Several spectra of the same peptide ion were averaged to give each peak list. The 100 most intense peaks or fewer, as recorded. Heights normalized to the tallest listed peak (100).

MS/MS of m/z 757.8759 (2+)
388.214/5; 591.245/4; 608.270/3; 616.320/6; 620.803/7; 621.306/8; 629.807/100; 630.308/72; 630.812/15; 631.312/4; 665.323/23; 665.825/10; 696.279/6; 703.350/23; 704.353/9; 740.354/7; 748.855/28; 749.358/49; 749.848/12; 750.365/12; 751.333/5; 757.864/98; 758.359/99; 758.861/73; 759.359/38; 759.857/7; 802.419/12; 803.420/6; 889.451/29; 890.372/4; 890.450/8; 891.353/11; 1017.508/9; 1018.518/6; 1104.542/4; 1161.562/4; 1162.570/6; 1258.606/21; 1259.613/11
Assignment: QGAPGSQSVSEVSGPK
Chance of being right: 99%
Modifications: none
Elemental formula: C62H103N19O25
Theoretical neutral mass: 1513.7372 Da
Cleavages seen: 10 of 15
Peak annotations: y4 at 388.214 | b7-H2O at 608.270 | y6 at 616.320 | y13-H2O++ at 620.803 | y13-H2O++ 13C at 621.306 | y13++ at 629.807 | y13++ 13C at 630.308 | y13++ 13C2 at 630.812 | y13++ 13C3 at 631.312 | y14++ at 665.323 | y14++ 13C at 665.825 | b8-NH3 at 696.279 | y7 at 703.350 | y7 13C at 704.353 | precursor-H2O++ at 748.855 | precursor-NH3++ at 749.358 | precursor-NH3++ 13C at 749.848 | precursor++ at 757.864 | precursor++ 13C at 758.359 | precursor++ 13C2 at 758.861 | precursor++ 13C3 at 759.359 | y8 at 802.419 | y8 13C at 803.420 | y9 at 889.451 | y9 13C at 890.450 | y10 at 1017.508 | y10 13C at 1018.518 | y11 at 1104.542 | y12 at 1161.562 | y12 13C at 1162.570 | y13 at 1258.606 | y13 13C at 1259.613

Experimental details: Source organism: Zea mays. These are CID spectra.